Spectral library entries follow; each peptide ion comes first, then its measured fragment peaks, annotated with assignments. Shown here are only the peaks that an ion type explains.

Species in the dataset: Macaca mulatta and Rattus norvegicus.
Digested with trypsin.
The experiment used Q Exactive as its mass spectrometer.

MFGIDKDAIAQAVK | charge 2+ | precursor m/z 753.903
{1228.689, 0.086} [y12]
{1058.578, 0.092} [y10]
{991.481, 0.051} [b9]
{943.546, 0.051} [y9]
{815.454, 0.067} [y8]
{688.383, 0.053} [y13^2+]
{614.848, 0.058} [y12^2+]
{516.314, 0.072} [y5]
{463.283, 0.085} [y9-H2O^2+]
{336.136, 0.167} [b3]
{279.116, 0.103} [b2]
{251.120, 0.183} [a2]
{246.179, 0.067} [y2]
{147.112, 0.248} [y1]
{130.086, 0.117} [y1-NH3]
{129.102, 1.000} [y1-H2O]
{120.081, 0.366} [F immonium]
{104.053, 0.087} [M immonium]
Est. probability: 99%

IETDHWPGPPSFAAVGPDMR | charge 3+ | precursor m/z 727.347
{1398.687, 0.120} [y14]
{1147.553, 0.396} [y11]
{1050.494, 0.110} [y10]
{963.460, 0.284} [y9]
{936.419, 0.528} [b8]
{816.399, 0.517} [y8]
{782.345, 0.333} [b6]
{745.366, 0.747} [y7]
{691.325, 0.106} [y14-NH3^2+]
{674.333, 0.648} [y6]
{622.801, 0.098} [y12^2+]
{596.265, 0.100} [b5]
{575.259, 0.960} [y5]
{518.235, 0.419} [y4]
{306.158, 1.000} [y2]
{243.133, 0.355} [b2]
{215.138, 0.688} [a2]
{175.118, 0.840} [y1]
{159.091, 0.377} [W immonium]
Est. probability: 99%